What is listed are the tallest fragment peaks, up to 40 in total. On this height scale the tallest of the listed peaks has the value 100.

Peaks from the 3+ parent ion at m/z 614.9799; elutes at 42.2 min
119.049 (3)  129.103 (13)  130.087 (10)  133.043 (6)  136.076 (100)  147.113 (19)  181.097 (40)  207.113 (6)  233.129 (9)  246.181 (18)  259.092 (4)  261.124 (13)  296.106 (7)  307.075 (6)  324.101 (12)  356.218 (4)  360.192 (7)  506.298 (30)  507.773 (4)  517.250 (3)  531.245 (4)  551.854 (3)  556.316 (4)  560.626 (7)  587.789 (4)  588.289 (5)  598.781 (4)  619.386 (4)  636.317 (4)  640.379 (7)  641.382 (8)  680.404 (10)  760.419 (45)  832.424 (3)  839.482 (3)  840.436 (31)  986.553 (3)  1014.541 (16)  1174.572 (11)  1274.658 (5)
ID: YC(+57.02)C(+57.02)EQLRTLLPYVK
Estimated probability: 99%
Alternative assignments: -
Mods: carbamidomethylation on C2 and carbamidomethylation on C3
Elemental formula: C82H131N21O23S2
Cleavages seen: 8 of 13
Neutral mass: 1841.918 Da
Peaks accounted for: Imm-Y (136.076), y12++ (760.419), y13++ (840.436), y4+ (506.298), y1+ (147.113), y2+ (246.181), PY internal (261.124), y1-H2O+ (129.103), b2+ (324.101), y11++ (680.404), y1-NH3+ (130.087), PY-CO internal (233.129), PYV internal (360.192), y13+++ (560.626), a2+ (296.106), Imm-C(cam) (133.043), y5+ (619.386), y9++ (551.854)

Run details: Conditions of this sample: run type: standard. Fragmentation mode: HCD. These are synthetic peptides, not a digest.